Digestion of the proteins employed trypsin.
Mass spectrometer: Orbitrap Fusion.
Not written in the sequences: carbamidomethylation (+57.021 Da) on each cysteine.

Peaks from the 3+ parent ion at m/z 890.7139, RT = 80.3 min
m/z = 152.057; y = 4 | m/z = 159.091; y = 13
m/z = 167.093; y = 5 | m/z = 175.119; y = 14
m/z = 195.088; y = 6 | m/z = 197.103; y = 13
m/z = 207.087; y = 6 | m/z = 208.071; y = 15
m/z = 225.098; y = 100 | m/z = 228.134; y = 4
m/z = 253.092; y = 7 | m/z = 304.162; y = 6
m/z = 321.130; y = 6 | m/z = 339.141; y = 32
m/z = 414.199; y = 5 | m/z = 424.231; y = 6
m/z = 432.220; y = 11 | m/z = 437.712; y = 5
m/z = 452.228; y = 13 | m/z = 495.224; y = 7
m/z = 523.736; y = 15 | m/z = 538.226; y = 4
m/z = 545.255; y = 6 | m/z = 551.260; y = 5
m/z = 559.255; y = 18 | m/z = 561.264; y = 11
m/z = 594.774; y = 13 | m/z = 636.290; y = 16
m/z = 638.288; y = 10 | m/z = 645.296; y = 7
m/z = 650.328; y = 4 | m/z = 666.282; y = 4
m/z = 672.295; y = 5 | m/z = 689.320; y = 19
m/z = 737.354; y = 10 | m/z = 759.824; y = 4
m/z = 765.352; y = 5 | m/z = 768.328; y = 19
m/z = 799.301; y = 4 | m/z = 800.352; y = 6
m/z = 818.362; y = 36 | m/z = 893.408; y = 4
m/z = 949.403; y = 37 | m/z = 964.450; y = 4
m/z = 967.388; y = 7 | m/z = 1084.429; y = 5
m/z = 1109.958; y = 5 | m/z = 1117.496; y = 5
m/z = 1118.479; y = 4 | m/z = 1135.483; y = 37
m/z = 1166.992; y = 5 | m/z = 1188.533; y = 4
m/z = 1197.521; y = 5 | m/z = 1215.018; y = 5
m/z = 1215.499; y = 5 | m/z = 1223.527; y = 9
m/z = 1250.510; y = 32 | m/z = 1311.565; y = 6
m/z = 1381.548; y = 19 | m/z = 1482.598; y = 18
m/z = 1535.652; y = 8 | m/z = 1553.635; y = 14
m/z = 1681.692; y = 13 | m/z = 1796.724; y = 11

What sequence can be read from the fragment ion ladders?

The precursor ion (m/z 890.7139, charge 3+) has a neutral mass of 2669.120 Da.

y ions read from the C-terminal end; the starting point is water plus a proton (19.018):
y1 175.119: +156.101 = R
y2 304.162: +129.043 = E
y3 432.220: +128.058 = Q
y4 561.264: +129.044 = E
y5 689.320: +128.056 = Q
y6 818.362: +129.042 = E
y7 949.403: +131.041 = M
y8 1135.483: +186.080 = W
y9 1250.510: +115.027 = D
y10 1381.548: +131.038 = M
y11 1482.598: +101.050 = T
y12 1553.635: +71.037 = A
y? 1681.692: +128.057 = a mass that would fit Q, or A + G
y? 1796.724: +115.032 = D
The whole peptide (MH+) lies 873.40 above the last y ion, matching a gap (residues unknown)

We read the b series from the N-terminus, starting from a proton (1.007):
b2 225.098: +224.091 = a mass that would fit H + S
b3 339.141: +114.043 = N
b4 452.228: +113.087 = L/I
b? 638.288: +186.060 = a mass that would fit W, or A + D, or E + G
b? 737.354: +99.066 = V
b? 1117.496: +380.142 = a gap (residues unknown)
b? 1188.533: +71.037 = A
b? 1535.652: +347.119 = a gap (residues unknown)

Between the cleavages of b 737.354 and y 1796.724, by the precursor mass: 137.06 = H

What the steps support is <gap 224.091>NL<gap 186.060>VHD<gap 128.057>ATMDWMEQEQER; they leave the rest open. Any L could be I.

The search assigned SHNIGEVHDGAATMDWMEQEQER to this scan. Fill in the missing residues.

SH accounts for the 224.091 gap (calc. 224.091).
GE accounts for the 186.060 gap (calc. 186.064).
GA accounts for the 128.057 gap (calc. 128.059).
Its calculated mass is 2669.123 Da, and the precursor gives 2669.120.

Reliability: very high
Peak annotations: 159.09 -> imm W | 175.12 -> y1 | 197.10 -> a2 | 207.09 -> b2-H2O | 225.10 -> b2 | 228.13 -> int(NI) | 253.09 -> int(HD) | 304.16 -> y2 | 321.13 -> b3-H2O | 339.14 -> b3 | 414.20 -> int(NIGE) | 424.23 -> a4 | 432.22 -> y3 | 437.71 -> b8++ | 452.23 -> b4 | 495.22 -> b9++ | 523.74 -> b10++ | 559.26 -> b11++ | 561.26 -> y4 | 594.77 -> b12++ | 636.29 -> b13-H2O++ | 638.29 -> b6 | 645.30 -> b13++ | 672.30 -> y5-NH3 | 689.32 -> y5 | 737.35 -> b7 | 759.82 -> b15-NH3++ | 768.33 -> b15++ | 800.35 -> y6-H2O | 818.36 -> y6 | 949.40 -> y7 | 967.39 -> y16++ | 1109.96 -> y19++ | 1117.50 -> b11 | 1135.48 -> y8 | 1188.53 -> b12 | 1215.02 -> y21-NH3++ | 1223.53 -> y21++ | 1250.51 -> y9 | 1381.55 -> y10 | 1482.60 -> y11 | 1535.65 -> b15 | 1553.64 -> y12 | 1681.69 -> y14 | 1796.72 -> y15